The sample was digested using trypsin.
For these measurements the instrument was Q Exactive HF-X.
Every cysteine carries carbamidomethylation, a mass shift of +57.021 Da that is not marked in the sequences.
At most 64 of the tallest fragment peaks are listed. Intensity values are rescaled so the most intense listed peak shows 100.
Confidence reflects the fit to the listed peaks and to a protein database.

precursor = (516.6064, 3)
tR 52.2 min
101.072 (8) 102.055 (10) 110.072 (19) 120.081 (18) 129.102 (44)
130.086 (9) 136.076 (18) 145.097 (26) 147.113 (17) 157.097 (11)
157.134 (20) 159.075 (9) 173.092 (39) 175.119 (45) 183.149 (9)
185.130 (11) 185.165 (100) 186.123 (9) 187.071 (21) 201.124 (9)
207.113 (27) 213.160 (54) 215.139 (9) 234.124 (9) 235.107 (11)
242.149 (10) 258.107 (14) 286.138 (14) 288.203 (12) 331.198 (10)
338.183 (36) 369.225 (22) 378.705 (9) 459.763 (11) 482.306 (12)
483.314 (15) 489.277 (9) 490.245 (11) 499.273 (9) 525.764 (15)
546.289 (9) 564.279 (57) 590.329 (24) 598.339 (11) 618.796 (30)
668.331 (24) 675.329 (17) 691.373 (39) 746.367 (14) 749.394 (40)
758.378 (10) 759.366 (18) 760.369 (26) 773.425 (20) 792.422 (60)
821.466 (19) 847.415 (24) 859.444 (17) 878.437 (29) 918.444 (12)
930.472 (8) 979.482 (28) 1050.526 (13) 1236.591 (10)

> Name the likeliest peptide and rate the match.
  VLVGEATEGKPEYR: 99%

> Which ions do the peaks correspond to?
mz,ion
175.119,y1 +R
338.183,y2 +Y
564.279,y4 +PE
749.394,y6 +GK
878.437,y7 +E
979.482,y8 +T
490.245,y8 2+
1050.526,y9 +A
525.764,y9 2+
1236.591,y11 +GE
618.796,y11 2+
668.331,y12 2+ +V
213.160,b2 +VL
185.165,a2
258.107,GEA internal
286.138,VGE internal
102.055,imm E
136.076,imm Y

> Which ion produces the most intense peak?
That peak, m/z 185.165, is a2: the first 2 residues (VL), charge 1+, minus CO.

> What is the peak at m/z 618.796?
It is y11 2+ at m/z 618.796: the last 11 residues (GEATEGKPEYR), charge 2+.